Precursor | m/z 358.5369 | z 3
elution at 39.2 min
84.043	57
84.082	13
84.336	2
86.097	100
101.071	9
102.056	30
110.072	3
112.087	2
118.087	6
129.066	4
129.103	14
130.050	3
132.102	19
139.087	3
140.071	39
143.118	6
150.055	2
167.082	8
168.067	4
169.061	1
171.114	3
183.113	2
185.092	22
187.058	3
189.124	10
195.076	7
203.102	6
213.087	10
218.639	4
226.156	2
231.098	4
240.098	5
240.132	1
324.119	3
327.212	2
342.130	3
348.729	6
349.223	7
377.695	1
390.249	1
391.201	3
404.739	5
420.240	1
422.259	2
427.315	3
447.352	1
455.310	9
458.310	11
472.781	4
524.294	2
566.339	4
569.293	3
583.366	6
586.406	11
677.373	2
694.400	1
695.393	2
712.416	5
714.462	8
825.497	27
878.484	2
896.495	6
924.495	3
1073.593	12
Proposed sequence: ETEQKRLGL
Confidence in the match: 99%
Lower-ranked matches: none
Mods: none; Chemical formula: C45H80N14O16; Calculated mass: 1072.5877 Da; Precursor error: +1.1 ppm; Bond coverage: 7 of 8; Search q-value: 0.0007; Protein match: Bax inhibitor 1 (TMBIM6, P55061); Taxon: Homo sapiens
Fragment ions:
132.102: y_1
189.124: y_2
458.310: y_4
586.406: y_5
714.462: y_6
422.259: y_7++
472.781: y_8++
231.098: b_2
171.114: y_2-H2O
349.223: y_6-NH3++
825.497: y_7-H2O
213.087: b_2-H2O
342.130: b_3-H2O
377.695: b_6-H2O++
924.495: b_8-H2O
102.056: a_1
203.102: a_2
1073.593: precursor
327.212: int RLG
455.310: int KRLG
84.043: immonium E-H2O
84.082: immonium K-NH3
86.097: immonium L/I
101.071: immonium Q
112.087: immonium R-NH3

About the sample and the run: In terms of species, the sample is from Homo sapiens. A protease was not used on the sample before the peptides were measured. The peptides were measured on orbitrap.